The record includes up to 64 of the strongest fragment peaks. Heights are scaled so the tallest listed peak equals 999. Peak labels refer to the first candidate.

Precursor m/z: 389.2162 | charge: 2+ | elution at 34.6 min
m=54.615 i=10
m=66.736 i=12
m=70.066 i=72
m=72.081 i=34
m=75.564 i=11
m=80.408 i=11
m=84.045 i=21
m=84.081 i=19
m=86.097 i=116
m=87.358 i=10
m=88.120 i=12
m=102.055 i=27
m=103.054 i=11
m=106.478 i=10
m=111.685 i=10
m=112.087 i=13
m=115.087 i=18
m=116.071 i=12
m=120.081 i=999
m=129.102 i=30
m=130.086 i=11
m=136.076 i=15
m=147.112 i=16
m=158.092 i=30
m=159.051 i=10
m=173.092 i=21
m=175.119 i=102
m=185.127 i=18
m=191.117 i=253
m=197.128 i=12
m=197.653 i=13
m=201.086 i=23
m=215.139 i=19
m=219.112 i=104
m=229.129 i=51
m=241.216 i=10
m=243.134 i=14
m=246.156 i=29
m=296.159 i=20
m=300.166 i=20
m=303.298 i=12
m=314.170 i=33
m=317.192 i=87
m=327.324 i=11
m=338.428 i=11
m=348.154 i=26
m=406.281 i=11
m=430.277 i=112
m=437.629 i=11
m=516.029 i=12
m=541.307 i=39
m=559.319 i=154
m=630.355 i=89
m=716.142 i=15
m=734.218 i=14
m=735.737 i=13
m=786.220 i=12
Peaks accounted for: 175.119: y1, 246.156: y2, 317.192: y3, 430.277: y4, 559.319: y5, 630.355: y6, 219.112: b2, 348.154: b3, 158.092: y1-NH3, 229.129: y2-NH3, 300.166: y3-NH3, 541.307: y5-H2O, 191.117: a2, 173.092: int(AE-CO), 185.127: int(LA), 201.086: int(AE), 215.139: int(EL-CO), 243.134: int(EL), 296.159: int(AEL-H2O), 314.170: int(AEL), 84.045: immonium E-H2O, 86.097: immonium L/I, 102.055: immonium E, 112.087: immonium R-NH3, 120.081: immonium F
Call: FAELAAR
Confidence: 0.99
Modifications: none | Elemental formula: C35H56N10O10 | Calculated mass: 776.4181 Da | Mass error: -0.3 ppm | Explained intensity: 83% | Cleavages seen: 6 of 6 | Taxon: Sparus aurata | Neutral mass: 776.418 Da

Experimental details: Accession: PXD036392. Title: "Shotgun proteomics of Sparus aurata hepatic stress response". Material from Sparus aurata was analysed. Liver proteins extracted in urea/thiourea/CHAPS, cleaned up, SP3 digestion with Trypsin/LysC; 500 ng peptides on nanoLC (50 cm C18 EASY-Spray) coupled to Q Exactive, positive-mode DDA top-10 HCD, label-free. Protease for the digest: trypsin. Instrument = Q Exactive.